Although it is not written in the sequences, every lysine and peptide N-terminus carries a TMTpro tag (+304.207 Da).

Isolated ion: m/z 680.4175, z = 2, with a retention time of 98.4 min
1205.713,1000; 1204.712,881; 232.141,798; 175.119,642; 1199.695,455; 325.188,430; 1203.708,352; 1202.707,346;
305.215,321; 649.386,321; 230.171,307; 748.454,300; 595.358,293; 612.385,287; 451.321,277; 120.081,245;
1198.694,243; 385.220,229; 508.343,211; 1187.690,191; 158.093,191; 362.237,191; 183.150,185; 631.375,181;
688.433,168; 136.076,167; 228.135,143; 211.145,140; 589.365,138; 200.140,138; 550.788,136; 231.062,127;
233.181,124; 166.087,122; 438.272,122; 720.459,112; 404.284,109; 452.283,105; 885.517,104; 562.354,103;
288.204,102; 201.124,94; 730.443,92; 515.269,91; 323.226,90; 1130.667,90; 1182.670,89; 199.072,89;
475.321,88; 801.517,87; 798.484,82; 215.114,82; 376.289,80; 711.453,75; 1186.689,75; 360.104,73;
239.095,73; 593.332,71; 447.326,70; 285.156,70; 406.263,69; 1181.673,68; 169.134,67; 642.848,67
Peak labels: 158.09 (y1-NH3) | 175.12 (y1) | 288.20 (y2) | 305.22 (tag ion) | 325.19 (int PIN) | 362.24 (b1) | 385.22 (y3-NH3) | 438.27 (int PINL) | 447.33 (a2) | 475.32 (b2) | 562.35 (b3) | 595.36 (y5-NH3) | 612.39 (y5) | 631.38 (b4-H2O) | 649.39 (b4) | 711.45 (y6) | 720.46 (a5) | 730.44 (b5-H2O) | 748.45 (b5) | 798.48 (y7) | 885.52 (y8)
Interpretation: GISSVPINLR, probability 99%
Mass error: -0.1 ppm | Share of listed intensity explained: 34% | Cleavages seen: 7 of 9 | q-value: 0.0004 | Protein: Dynamin-3 (Dnm3, Q08877) | Protein positions: 114-123 | Measured neutral mass: 1358.820 Da | Order not fixed by the main ion series: P6-N8

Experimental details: The sample under study is from Rattus norvegicus. Recorded for this sample: material: whole brain. Enzymatic digestion was performed using trypsin. MS2 spectra: HCD, acquired on Orbitrap Fusion.